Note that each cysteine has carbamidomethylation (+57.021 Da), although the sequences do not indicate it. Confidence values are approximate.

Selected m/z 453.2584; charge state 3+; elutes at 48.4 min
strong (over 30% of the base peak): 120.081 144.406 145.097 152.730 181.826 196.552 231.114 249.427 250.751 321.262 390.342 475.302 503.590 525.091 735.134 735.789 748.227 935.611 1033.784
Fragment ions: 231.114 is b(2) +VM
Candidate: VMLQDQLNRLK
Conf.: tentative
Observed mass: 1356.753 Da

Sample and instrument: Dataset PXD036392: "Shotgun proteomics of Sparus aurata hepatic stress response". The sample material stems from Sparus aurata. Conditions of this sample: material: liver; trial: net handling; time: 45 days. For digestion, trypsin was used. These spectra were measured on Q Exactive.